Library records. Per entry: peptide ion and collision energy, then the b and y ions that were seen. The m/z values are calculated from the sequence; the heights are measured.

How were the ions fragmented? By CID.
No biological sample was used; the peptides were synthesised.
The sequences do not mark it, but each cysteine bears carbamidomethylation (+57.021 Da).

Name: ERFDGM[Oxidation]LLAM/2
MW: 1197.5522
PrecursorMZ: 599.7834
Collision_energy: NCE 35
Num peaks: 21
221.095 17 y2
286.151 1 b2
303.138 1 b5(2+)
334.180 3 y3
376.655 1 b6(2+)
433.197 7 b7(2+)
433.219 7 b3
447.264 4 y4
489.739 33 b8(2+)
525.258 100 b9(2+)
535.262 2 y9(2+)
548.246 4 b4
605.268 1 b5
651.320 1 y6
752.303 5 b6
766.347 1 y7
865.387 13 b7
913.416 2 y8
978.471 45 b8
1049.508 20 b9
1069.517 1 y9

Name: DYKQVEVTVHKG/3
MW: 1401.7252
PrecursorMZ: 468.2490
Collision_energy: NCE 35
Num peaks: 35
171.100 1 y3(2+)
204.100 11 b3(2+)
204.134 11 y2
220.634 5 y4(2+)
268.129 1 b4(2+)
271.158 22 y5(2+)
279.098 10 b2
317.663 3 b5(2+)
320.692 44 y6(2+)
341.193 36 y3
382.185 26 b6(2+)
385.214 9 y7(2+)
407.193 5 b3
431.719 16 b7(2+)
434.748 7 y8(2+)
440.262 49 y4
482.243 9 b8(2+)
498.777 8 y9(2+)
531.777 2 b9(2+)
535.251 12 b4
541.309 100 y5
562.825 42 y10(2+)
600.306 13 b10(2+)
634.320 20 b5
640.378 60 y6
644.356 8 y11(2+)
664.354 5 b11(2+)
763.362 44 b6
769.420 7 y7
862.430 9 b7
868.489 1 y8
963.478 2 b8
996.547 1 y9
1062.547 1 b9
1124.642 1 y10

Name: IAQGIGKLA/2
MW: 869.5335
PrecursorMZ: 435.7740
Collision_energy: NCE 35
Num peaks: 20
185.128 27 b2
203.139 31 y2
251.173 2 y5(2+)
279.684 1 y6(2+)
313.187 36 b3
331.234 8 y3
334.708 87 b7(2+)
343.713 83 y7(2+)
370.208 16 b4
379.232 7 y8(2+)
388.255 73 y4
391.250 100 b8(2+)
483.293 32 b5
501.340 15 y5
540.314 6 b6
558.361 93 y6
668.409 58 b7
686.420 31 y7
757.457 15 y8
781.493 36 b8

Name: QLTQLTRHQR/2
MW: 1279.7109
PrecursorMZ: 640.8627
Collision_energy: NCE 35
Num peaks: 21
242.150 13 b2
303.178 31 y2
343.198 21 b3
349.196 4 y5(2+)
421.248 7 b7(2+)
440.236 100 y3
471.256 11 b4
520.291 35 y8(2+)
553.807 52 b9(2+)
576.833 75 y9(2+)
584.340 60 b5
596.338 51 y4
685.388 4 b6
697.385 9 y5
810.469 10 y6
841.489 52 b7
938.528 4 y7
978.548 21 b8
1039.576 10 y8
1106.607 77 b9
1152.660 2 y9

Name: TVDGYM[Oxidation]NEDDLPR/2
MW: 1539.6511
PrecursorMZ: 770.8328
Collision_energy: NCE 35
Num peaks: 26
272.172 26 y2
316.150 2 b3
373.172 1 b4
385.256 15 y3
500.283 9 y4
503.219 2 y8(2+)
536.235 2 b5
584.751 3 y9(2+)
613.261 4 y10(2+)
615.310 13 y5
670.775 100 y11(2+)
683.271 2 b6
720.309 4 y12(2+)
744.352 10 y6
797.313 1 b7
858.395 20 y7
926.356 3 b8
1005.431 22 y8
1041.383 5 b9
1156.410 10 b10
1168.494 6 y9
1225.515 10 y10
1269.494 11 b11
1340.542 20 y11
1366.547 1 b12
1439.611 1 y12

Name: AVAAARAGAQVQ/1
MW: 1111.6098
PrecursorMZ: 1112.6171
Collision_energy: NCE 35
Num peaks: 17
313.187 1 b4
374.203 1 y3
384.224 5 b5
445.241 1 y4
502.262 1 y5
540.325 22 b6
573.299 4 y6
611.362 5 b7
668.384 5 b8
729.400 7 y7
739.421 13 b9
800.437 8 y8
867.480 39 b10
871.474 10 y9
942.512 8 y10
966.548 100 b11
1041.580 3 y11

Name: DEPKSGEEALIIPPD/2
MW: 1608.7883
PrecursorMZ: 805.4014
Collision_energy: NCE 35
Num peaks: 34
231.098 3 y2
245.077 1 b2
328.150 51 y3
342.130 1 b3
372.164 1 b7(2+)
441.234 5 y4
470.225 1 b4
472.204 1 b9(2+)
528.746 1 b10(2+)
554.318 1 y5
557.257 1 b5
585.288 1 b11(2+)
614.278 1 b6
634.840 1 y12(2+)
641.830 2 b12(2+)
667.403 1 y6
683.367 7 y13(2+)
690.356 4 b13(2+)
738.440 3 y7
738.883 3 b14(2+)
743.321 1 b7
747.888 1 y14(2+)
867.482 1 y8
872.363 1 b8
943.400 1 b9
996.525 1 y9
1053.546 1 y10
1056.484 2 b10
1140.578 1 y11
1169.568 11 b11
1268.673 1 y12
1282.652 100 b12
1365.726 1 y13
1379.705 1 b13

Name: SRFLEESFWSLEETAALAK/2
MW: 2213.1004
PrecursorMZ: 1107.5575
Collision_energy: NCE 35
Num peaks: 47
331.234 6 y3
391.209 4 b3
402.271 12 y4
473.266 16 y9(2+)
473.308 16 y5
504.293 16 b4
574.356 10 y6
609.822 2 y11(2+)
633.336 42 b5
635.299 5 b10(2+)
683.356 9 y12(2+)
691.841 4 b11(2+)
703.398 28 y7
756.362 12 b12(2+)
762.378 56 b6
791.393 4 y14(2+)
820.883 6 b13(2+)
832.441 23 y8
849.410 30 b7
855.915 7 y15(2+)
871.407 15 b14(2+)
906.926 11 b15(2+)
912.457 9 y16(2+)
942.444 37 b16(2+)
945.525 26 y9
985.991 11 y17(2+)
996.479 47 b8
998.986 22 b17(2+)
1032.557 61 y10
1034.505 31 b18(2+)
1064.042 63 y18(2+)
1182.558 100 b9
1218.636 38 y11
1269.590 39 b10
1365.705 26 y12
1382.674 67 b11
1452.737 42 y13
1511.717 77 b12
1581.780 39 y14
1640.759 71 b13
1710.822 13 y15
1741.807 22 b14
1812.844 32 b15
1823.906 8 y16
1883.881 69 b16
1970.975 11 y17
1996.965 68 b17

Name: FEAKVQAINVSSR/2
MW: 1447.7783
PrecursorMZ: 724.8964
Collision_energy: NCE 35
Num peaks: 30
262.151 2 y2
277.118 9 b2
338.193 1 y6(2+)
348.155 9 b3
349.183 10 y3
352.192 1 b6(2+)
444.253 1 b8(2+)
448.251 5 y4
476.250 10 b4
487.275 1 y9(2+)
551.322 23 y10(2+)
562.294 24 y5
575.319 31 b5
586.841 91 y11(2+)
594.325 1 b11(2+)
651.362 3 y12(2+)
675.378 23 y6
703.377 9 b6
746.416 36 y7
774.414 7 b7
874.474 100 y8
887.499 10 b8
973.543 79 y9
1001.541 2 b9
1100.610 5 b10
1101.637 7 y10
1172.675 5 y11
1187.642 1 b11
1274.674 1 b12
1301.717 1 y12

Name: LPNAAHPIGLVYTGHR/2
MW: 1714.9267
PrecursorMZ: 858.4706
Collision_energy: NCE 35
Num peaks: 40
312.178 1 y2
325.187 1 b3
369.199 1 y3
396.224 1 b4
407.732 1 b8(2+)
436.243 1 b9(2+)
467.261 3 b5
470.247 2 y4
508.288 1 y9(2+)
542.319 1 b11(2+)
556.814 2 y10(2+)
604.320 25 b6
623.851 1 b12(2+)
625.344 4 y11(2+)
633.310 5 y5
660.862 1 y12(2+)
674.375 1 b13(2+)
696.381 7 y13(2+)
701.373 1 b7
732.379 4 y6
753.402 9 y14(2+)
771.415 1 b15(2+)
801.929 10 y15(2+)
814.457 4 b8
845.463 2 y7
871.478 1 b9
902.484 10 y8
984.562 3 b10
1015.568 5 y9
1083.631 4 b11
1112.621 100 y10
1246.694 2 b12
1249.680 21 y11
1320.717 5 y12
1347.742 1 b13
1391.754 3 y13
1404.763 1 b14
1505.797 2 y14
1541.822 3 b15
1602.850 1 y15

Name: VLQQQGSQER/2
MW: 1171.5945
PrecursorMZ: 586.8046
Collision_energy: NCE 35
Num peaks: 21
175.119 3 y1
213.160 11 b2
304.162 16 y2
341.218 22 b3
352.670 6 y6(2+)
416.699 2 y7(2+)
432.220 15 y3
469.277 16 b4
480.728 100 y8(2+)
519.252 22 y4
537.270 27 y9(2+)
576.274 89 y5
597.336 19 b5
654.357 8 b6
704.332 51 y6
741.389 6 b7
832.391 73 y7
869.448 10 b8
960.449 29 y8
998.490 12 b9
1073.533 1 y9

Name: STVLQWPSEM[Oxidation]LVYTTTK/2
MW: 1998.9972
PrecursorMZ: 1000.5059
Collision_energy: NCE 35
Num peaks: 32
288.155 1 b3
349.208 2 y3
401.239 5 b4
450.256 5 y4
529.298 6 b5
551.278 1 y9(2+)
613.319 13 y5
643.321 3 y11(2+)
712.388 7 y6
715.377 21 b6
736.361 6 y12(2+)
800.390 7 y13(2+)
812.430 3 b7
825.472 1 y7
856.932 7 y14(2+)
899.462 1 b8
906.466 2 y15(2+)
972.507 10 y8
1028.505 1 b9
1101.550 2 y9
1175.540 1 b10
1188.582 5 y10
1285.634 100 y11
1288.624 4 b11
1387.693 7 b12
1471.714 36 y12
1550.756 4 b13
1599.772 6 y13
1651.804 2 b14
1712.856 1 y14
1752.851 1 b15
1853.899 1 b16

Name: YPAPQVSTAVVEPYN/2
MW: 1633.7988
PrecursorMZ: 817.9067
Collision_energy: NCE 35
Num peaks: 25
261.123 5 b2
296.124 11 y2
332.160 1 b3
393.177 69 y3
429.213 1 b4
522.219 48 y4
557.272 3 b5
621.288 21 y5
656.340 3 b6
720.356 9 y6
743.372 6 b7
791.393 4 y7
844.420 2 b8
892.441 1 y8
915.457 10 b9
979.473 3 y9
1014.525 33 b10
1078.542 2 y10
1113.594 98 b11
1206.600 1 y11
1242.636 100 b12
1303.653 1 y12
1339.689 1 b13
1374.690 1 y13
1502.753 1 b14